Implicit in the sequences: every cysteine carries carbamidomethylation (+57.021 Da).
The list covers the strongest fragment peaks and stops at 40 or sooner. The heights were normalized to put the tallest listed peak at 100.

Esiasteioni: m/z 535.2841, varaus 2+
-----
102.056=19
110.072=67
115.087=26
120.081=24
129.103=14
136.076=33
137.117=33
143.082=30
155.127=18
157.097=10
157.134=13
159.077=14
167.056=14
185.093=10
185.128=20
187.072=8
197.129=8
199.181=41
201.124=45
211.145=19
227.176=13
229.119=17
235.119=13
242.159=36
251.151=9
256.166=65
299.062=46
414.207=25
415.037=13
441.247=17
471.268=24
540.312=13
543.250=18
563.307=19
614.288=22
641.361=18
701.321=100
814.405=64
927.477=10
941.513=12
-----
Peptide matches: {"AAIISAEGDSK[Label:13C(6)15N(2)]": 0.99}
Modified residues: a heavy SILAC label on K11
Precursor error: -0.6 ppm
Matched intensity: 60%
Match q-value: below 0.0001
Source protein: Prohibitin 1 (PHB1, P35232)
Stretches of unproven order: G8-D9
Explained peaks:
- y1, 155.127
- y2, 242.159
- y4, 414.207
- y5, 543.250
- y6, 614.288
- y7, 701.321
- y8, 814.405
- b2, 143.082
- b3, 256.166
- y1-H2O, 137.117
- a2, 115.087
- AI-CO internal, 157.134
- SA internal, 159.077
- AI internal, 185.128
- EG internal, 187.072
- II-CO internal, 199.181
- IS internal, 201.124
- II internal, 227.176
- E immonium, 102.056

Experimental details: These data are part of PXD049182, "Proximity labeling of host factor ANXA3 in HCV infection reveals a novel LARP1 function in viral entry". Recorded for this sample: organism: Homo sapiens; hepatitis C virus; strain: Huh7.5; material: cell lysate streptavidin pull-down; extract: biotinylated proteins, streptavidin enrichment, in-gel trypsin digest. Digestion: trypsin. Acquisition details: instrument Q Exactive, fragmentation HCD.